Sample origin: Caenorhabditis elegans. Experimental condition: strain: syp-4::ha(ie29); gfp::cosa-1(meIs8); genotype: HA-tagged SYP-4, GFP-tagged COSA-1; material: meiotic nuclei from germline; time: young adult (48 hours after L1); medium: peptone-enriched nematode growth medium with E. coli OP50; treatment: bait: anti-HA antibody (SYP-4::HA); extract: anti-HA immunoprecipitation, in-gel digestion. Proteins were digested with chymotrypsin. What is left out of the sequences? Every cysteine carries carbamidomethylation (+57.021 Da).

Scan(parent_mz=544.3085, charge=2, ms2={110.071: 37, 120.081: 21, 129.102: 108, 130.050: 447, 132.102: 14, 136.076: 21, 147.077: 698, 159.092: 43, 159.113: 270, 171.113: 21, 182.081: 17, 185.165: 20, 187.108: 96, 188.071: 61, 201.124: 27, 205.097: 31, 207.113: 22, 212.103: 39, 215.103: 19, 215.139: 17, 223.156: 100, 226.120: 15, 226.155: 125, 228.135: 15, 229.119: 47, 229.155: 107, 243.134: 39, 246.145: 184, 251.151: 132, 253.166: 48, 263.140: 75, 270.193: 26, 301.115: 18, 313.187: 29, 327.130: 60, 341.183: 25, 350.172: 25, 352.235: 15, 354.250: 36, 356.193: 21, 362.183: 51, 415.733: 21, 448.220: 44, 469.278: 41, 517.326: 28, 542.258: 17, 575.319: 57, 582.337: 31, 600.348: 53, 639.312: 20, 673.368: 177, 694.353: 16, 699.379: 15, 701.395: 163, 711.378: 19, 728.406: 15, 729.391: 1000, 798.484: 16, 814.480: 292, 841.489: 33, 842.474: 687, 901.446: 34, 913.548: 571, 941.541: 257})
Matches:
1. IRVSGSELVQ [near certain]
Precursor error: -0.8 ppm
Explained intensity: 73%
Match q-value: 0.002
Stretches of unproven order: I1-R2, V3-S6
Fragment matches:
147.077 y1
246.145 y2
270.193 b2
600.348 b6
729.391 b7
842.474 b8
941.541 b9
130.050 y1-17
228.135 y2-18
229.119 y2-17
253.166 b2-17
352.235 b3-17
582.337 b6-18
711.378 b7-18
356.193 b7-18^2
701.395 a7
814.480 a8
913.548 a9
159.113 internal VS-28
187.108 internal VS
215.139 internal EL-28
243.134 internal EL